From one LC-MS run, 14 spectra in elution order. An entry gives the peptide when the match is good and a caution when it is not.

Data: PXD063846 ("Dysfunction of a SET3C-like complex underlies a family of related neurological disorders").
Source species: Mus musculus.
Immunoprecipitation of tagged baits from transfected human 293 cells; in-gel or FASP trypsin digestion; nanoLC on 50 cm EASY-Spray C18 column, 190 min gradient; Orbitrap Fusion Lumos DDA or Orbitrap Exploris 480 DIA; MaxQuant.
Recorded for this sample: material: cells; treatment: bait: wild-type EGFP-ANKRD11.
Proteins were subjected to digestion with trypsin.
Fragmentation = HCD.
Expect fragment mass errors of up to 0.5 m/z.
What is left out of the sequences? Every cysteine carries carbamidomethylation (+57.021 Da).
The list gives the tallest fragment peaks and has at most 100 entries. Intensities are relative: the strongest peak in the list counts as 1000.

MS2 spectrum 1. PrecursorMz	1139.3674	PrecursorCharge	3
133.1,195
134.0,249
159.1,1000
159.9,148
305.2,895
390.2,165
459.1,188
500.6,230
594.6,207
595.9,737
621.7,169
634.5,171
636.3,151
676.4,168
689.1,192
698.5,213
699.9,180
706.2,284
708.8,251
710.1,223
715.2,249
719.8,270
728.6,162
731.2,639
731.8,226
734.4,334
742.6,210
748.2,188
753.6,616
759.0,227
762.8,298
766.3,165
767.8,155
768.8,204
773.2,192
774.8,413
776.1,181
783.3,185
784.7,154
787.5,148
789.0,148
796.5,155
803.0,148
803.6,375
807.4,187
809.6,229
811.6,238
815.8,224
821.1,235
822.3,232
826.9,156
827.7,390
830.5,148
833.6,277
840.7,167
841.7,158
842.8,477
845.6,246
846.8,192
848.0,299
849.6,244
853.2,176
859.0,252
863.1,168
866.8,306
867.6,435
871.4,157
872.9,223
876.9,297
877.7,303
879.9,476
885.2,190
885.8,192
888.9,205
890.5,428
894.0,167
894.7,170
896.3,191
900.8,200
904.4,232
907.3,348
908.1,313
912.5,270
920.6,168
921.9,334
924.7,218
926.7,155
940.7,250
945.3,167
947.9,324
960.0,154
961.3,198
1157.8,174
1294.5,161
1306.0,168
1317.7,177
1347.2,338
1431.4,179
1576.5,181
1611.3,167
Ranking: no peptide assigned

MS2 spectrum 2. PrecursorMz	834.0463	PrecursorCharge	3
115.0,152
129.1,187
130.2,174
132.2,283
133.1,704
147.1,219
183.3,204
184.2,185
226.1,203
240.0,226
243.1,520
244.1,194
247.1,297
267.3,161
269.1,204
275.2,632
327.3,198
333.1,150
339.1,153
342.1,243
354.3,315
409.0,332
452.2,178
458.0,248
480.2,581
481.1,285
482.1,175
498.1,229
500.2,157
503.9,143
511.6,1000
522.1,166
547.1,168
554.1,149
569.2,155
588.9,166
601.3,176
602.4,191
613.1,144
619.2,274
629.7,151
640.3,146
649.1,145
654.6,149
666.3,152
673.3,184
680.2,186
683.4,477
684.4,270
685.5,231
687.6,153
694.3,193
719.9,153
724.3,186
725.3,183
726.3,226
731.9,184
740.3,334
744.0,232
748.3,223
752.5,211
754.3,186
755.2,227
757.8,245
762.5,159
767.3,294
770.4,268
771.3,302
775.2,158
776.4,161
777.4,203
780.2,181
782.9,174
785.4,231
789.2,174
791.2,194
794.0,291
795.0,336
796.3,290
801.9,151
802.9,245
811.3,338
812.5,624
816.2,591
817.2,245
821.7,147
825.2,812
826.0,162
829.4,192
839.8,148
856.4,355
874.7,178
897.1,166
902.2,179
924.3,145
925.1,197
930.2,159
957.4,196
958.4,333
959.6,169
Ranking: unknown

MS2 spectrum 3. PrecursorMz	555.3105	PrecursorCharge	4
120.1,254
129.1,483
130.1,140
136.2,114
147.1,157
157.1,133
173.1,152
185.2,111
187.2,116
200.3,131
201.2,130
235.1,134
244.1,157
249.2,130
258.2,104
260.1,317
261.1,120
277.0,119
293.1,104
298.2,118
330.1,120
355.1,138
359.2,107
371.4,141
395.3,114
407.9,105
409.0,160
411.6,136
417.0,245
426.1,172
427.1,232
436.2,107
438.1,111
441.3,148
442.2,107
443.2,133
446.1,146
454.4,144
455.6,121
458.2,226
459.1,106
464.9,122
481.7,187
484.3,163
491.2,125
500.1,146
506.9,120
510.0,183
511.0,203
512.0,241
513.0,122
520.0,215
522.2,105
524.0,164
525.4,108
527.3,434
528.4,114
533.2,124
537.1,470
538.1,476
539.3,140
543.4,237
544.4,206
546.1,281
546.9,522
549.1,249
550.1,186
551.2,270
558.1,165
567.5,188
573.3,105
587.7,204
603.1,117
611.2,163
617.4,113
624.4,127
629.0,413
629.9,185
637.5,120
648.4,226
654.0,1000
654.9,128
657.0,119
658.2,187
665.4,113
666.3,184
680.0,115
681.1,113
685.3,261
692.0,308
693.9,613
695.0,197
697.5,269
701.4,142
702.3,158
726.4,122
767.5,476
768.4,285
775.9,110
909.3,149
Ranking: not identified

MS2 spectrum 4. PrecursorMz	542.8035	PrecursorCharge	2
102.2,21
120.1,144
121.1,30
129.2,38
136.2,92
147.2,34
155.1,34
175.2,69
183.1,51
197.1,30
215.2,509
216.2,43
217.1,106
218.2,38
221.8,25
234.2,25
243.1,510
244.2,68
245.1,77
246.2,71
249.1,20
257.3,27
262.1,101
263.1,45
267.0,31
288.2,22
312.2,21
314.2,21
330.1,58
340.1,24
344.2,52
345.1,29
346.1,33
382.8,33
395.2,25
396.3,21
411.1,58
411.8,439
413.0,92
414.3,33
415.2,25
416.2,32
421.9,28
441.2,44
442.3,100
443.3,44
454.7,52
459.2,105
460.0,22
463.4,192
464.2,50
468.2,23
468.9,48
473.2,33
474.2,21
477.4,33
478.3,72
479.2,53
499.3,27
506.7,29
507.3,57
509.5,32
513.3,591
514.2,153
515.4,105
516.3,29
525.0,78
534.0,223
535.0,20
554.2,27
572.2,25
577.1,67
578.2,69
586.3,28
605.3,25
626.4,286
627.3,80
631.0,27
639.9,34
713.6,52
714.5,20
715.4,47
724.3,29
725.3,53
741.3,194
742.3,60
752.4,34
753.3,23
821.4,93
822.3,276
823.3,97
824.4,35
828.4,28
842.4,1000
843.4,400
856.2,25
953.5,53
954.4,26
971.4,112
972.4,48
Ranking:
  IETDLPQIR	0.98
Labelled peaks:
mz,ion
175.2,y1
215.2,a2
243.1,b2
288.2,y2
344.2,b3
416.2,y3
441.2,b4-H2O
459.2,b4
460.0,b4 M+1
513.3,y4
514.2,y4 M+1
534.0,prec-H2O^2+
554.2,b5-H2O
572.2,b5
626.4,y5
627.3,y5 M+1
724.3,y6-NH3
741.3,y6
742.3,y6 M+1
842.4,y7
843.4,y7 M+1
953.5,y8-H2O
971.4,y8
972.4,y8 M+1

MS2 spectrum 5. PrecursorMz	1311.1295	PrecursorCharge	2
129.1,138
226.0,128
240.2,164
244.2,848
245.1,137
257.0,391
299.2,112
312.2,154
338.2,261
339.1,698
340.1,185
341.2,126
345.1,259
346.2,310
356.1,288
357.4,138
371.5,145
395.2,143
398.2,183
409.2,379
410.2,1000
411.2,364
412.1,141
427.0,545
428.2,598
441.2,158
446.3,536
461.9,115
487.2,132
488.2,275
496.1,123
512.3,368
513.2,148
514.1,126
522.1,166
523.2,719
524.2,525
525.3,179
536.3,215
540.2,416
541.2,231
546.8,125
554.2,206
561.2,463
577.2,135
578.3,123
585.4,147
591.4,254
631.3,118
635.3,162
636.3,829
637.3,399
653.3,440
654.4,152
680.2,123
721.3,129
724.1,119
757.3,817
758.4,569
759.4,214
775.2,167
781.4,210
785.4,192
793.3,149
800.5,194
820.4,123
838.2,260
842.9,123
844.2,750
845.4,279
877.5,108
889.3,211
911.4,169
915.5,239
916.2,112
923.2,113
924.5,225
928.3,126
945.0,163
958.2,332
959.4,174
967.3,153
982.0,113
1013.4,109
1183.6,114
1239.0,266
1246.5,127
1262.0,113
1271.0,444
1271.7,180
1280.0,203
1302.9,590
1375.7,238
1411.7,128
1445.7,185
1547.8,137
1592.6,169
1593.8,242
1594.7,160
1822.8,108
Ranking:
  QQVALLM[+15.9949]QM[+15.9949]TAEESANSPVDTTPK	0.99
Labelled peaks:
mz,ion
129.1,y1-H2O
226.0,y2-H2O
244.2,y2
257.0,b2
338.2,b3-H2O
339.1,b3-NH3
345.1,y3
356.1,b3
409.2,b4-H2O
410.2,b4-NH3
411.2,b4-NH3 M+1
427.0,b4
446.3,y4
512.3,a5
522.1,b5-H2O
523.2,b5-NH3
540.2,b5
561.2,y5
635.3,b6-H2O
636.3,b6-NH3
637.3,b6-NH3 M+1
653.3,b6
654.4,b6 M+1
757.3,y7
800.5,b7
844.2,y8
845.4,y8 M+1
911.4,b8-NH3 or y17^2+
928.3,b8
958.2,y9
959.4,y9 M+1
1302.9,prec-NH3^2+
1445.7,y14
1592.6,b14

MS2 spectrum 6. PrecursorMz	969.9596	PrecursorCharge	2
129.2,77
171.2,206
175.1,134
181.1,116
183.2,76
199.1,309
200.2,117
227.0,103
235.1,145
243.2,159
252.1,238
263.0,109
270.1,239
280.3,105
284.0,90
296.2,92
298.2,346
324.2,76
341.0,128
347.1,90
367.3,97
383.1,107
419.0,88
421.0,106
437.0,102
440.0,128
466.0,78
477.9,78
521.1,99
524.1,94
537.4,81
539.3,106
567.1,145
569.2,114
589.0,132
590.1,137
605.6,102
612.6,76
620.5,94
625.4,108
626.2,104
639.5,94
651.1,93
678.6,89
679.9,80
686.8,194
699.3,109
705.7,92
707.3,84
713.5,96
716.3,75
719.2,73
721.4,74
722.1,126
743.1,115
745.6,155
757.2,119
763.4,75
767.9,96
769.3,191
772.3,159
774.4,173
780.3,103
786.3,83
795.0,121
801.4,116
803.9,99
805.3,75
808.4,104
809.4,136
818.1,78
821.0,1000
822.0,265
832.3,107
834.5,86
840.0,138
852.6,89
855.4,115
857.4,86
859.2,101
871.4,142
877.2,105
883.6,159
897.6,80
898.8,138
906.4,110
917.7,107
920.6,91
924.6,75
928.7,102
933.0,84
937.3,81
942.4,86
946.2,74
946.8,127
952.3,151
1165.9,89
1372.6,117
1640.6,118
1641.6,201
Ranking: unidentified

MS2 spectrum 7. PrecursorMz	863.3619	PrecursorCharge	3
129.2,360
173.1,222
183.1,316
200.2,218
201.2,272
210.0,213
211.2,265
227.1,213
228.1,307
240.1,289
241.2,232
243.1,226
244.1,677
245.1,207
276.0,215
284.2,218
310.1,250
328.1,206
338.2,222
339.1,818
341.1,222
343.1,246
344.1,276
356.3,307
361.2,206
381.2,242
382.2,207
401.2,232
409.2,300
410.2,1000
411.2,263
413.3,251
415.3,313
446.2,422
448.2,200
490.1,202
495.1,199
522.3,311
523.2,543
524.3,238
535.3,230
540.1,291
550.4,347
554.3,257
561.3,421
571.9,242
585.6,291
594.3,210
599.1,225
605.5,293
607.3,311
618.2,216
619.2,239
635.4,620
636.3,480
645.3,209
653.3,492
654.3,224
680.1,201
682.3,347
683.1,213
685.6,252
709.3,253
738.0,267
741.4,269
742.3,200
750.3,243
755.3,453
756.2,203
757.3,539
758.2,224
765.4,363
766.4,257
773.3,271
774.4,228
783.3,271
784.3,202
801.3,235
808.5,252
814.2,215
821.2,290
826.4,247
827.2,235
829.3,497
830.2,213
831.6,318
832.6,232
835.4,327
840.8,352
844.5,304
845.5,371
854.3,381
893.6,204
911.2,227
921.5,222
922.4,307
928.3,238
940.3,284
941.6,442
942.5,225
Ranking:
  GTSLMEDDEEPIVEDVM[+15.9949]M[+15.9949]SSEGR	0.90
Labelled peaks:
mz,ion
361.2,y3
415.3,y7^2+
448.2,y4
490.1,b5
535.3,y5
619.2,b6
682.3,y6
741.4,y13^2+
773.3,b14^2+
829.3,y7
830.2,y7 M+1
928.3,y8

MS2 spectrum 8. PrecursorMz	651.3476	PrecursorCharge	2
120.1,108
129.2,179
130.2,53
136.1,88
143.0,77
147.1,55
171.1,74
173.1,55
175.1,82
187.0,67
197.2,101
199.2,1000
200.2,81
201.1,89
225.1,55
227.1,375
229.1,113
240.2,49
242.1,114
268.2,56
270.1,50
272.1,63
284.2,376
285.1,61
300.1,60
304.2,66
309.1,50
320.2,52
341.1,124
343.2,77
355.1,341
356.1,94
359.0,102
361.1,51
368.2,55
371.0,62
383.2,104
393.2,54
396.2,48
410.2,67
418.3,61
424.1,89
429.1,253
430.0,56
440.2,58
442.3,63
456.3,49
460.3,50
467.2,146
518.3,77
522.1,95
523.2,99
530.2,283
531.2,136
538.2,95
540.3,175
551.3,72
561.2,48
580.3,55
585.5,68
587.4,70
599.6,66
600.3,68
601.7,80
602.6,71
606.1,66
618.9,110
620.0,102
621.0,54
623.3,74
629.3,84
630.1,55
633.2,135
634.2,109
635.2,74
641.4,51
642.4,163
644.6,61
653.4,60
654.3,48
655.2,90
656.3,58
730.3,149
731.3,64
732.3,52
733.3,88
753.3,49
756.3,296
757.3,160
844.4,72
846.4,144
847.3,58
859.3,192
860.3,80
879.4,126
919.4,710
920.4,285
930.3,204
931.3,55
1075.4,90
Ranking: unidentified

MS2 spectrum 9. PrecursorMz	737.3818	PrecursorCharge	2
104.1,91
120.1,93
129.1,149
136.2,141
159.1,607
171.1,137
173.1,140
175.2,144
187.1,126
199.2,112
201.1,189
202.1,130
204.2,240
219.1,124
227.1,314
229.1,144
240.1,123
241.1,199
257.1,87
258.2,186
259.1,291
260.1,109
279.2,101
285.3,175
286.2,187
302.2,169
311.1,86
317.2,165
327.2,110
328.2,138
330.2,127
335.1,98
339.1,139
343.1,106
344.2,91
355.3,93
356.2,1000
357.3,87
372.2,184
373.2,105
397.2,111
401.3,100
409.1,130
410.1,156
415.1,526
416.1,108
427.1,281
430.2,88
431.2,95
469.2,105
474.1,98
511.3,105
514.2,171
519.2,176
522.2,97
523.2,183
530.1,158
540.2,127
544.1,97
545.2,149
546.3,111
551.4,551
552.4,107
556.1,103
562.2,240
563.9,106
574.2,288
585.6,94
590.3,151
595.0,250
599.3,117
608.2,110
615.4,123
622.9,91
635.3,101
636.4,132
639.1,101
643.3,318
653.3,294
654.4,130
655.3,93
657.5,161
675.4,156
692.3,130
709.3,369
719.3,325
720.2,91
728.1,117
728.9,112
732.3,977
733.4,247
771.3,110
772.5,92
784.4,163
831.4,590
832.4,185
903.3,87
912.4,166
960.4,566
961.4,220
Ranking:
  LDWVEVGLQVCR	0.98
Labelled peaks:
mz,ion
159.1,imm(W)
175.2,y1
201.1,a2
229.1,b2
335.1,y2
397.2,b3-H2O
415.1,b3
514.2,b4
545.2,y4-NH3
562.2,y4
643.3,b5
675.4,y5
732.3,y6
733.4,y6 M+1
831.4,y7
832.4,y7 M+1
912.4,b8
960.4,y8
961.4,y8 M+1

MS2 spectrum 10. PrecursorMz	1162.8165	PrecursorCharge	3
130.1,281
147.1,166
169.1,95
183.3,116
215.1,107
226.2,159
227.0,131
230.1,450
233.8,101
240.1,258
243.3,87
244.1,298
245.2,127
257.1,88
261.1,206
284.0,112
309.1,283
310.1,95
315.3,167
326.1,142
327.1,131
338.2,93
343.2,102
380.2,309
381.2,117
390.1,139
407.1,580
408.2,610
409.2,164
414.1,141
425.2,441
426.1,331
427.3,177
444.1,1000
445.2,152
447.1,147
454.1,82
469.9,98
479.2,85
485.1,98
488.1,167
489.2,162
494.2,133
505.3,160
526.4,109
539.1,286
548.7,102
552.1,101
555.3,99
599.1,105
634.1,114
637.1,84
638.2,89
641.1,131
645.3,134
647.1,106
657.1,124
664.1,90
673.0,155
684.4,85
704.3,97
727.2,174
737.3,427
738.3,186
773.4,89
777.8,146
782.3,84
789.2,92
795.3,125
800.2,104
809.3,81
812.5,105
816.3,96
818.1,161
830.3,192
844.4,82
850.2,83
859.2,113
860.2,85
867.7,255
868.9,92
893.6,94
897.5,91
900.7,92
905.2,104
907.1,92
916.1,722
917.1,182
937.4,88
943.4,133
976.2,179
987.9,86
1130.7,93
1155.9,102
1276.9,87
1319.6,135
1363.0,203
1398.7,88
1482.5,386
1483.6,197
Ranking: none found

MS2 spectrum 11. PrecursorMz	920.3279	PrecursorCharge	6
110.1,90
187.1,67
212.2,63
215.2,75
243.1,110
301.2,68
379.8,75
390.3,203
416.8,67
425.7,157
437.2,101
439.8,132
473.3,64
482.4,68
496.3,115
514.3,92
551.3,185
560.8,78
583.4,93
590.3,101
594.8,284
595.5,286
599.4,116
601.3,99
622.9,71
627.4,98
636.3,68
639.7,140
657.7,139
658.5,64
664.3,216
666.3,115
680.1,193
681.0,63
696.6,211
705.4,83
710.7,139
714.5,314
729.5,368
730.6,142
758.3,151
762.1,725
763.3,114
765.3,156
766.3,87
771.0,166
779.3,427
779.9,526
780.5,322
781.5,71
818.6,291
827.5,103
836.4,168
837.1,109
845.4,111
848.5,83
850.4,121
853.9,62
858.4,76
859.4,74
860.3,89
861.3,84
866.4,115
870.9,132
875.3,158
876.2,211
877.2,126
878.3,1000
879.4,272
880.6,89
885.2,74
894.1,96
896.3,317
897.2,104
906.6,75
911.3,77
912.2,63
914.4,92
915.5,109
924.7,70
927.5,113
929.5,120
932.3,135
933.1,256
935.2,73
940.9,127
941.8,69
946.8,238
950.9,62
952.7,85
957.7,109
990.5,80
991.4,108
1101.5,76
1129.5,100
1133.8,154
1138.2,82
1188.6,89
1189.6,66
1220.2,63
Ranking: no confident match

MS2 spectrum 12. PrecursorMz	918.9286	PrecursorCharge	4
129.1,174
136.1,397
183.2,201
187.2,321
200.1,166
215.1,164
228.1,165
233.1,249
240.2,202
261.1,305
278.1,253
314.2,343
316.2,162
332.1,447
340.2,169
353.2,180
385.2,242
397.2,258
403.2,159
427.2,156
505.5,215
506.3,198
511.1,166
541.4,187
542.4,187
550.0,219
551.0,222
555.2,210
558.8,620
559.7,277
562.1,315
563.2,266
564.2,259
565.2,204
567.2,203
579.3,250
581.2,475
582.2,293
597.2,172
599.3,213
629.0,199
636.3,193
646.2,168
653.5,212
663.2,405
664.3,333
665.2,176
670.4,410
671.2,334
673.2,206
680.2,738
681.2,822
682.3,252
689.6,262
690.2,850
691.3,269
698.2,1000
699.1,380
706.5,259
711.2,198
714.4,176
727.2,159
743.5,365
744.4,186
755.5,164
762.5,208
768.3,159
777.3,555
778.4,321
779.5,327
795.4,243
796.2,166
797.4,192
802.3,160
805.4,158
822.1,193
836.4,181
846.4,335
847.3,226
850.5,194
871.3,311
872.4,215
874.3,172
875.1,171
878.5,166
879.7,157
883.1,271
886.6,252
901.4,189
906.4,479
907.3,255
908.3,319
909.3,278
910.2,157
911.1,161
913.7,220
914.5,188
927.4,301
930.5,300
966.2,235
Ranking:
  TIANQAVPFSACTMLLDSEVYNMPLESQGDENK	0.90
Labelled peaks:
mz,ion
136.1,imm(Y)
187.2,a2
215.1,b2
261.1,y2
558.8,y10^2+
562.1,y5
581.2,b6-H2O
599.3,b6
690.2,y6
691.3,y6 M+1
698.2,b7
699.1,b7 M+1
777.3,y7
778.4,y7 M+1
795.4,b8
906.4,y8
907.3,y8 M+1

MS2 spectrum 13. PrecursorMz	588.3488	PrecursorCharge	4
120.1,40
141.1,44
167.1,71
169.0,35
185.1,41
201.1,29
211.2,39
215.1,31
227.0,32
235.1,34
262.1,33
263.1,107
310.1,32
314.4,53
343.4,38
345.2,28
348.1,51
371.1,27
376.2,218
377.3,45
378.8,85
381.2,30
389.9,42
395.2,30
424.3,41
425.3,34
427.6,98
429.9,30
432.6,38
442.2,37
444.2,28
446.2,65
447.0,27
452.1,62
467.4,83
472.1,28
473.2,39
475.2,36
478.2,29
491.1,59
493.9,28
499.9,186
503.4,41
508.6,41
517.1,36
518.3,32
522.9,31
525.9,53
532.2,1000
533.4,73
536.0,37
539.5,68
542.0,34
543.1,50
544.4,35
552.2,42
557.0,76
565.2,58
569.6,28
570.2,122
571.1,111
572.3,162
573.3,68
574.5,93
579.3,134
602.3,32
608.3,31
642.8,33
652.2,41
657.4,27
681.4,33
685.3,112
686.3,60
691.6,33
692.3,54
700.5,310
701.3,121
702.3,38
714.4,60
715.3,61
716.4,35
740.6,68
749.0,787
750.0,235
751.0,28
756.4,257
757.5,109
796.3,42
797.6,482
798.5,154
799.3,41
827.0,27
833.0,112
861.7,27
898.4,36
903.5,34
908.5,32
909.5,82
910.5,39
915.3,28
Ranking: no peptide assigned

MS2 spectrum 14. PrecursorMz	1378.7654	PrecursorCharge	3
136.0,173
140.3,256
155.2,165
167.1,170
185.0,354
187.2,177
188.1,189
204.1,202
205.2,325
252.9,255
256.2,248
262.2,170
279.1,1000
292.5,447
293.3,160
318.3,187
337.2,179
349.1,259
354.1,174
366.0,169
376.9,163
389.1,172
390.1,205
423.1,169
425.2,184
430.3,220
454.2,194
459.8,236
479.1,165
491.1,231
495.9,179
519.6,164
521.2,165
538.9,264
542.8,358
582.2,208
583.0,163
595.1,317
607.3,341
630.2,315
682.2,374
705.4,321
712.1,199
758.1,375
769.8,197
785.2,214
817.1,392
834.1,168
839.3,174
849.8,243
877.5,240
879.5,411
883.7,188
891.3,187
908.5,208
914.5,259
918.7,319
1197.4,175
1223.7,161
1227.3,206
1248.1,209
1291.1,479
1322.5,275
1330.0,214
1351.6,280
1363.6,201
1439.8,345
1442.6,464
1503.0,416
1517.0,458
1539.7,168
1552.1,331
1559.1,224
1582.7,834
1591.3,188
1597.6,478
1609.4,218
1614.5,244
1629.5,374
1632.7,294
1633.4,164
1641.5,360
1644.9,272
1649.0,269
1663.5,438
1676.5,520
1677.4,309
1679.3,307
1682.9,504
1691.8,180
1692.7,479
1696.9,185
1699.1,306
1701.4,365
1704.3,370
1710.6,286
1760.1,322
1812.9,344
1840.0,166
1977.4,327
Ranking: unidentified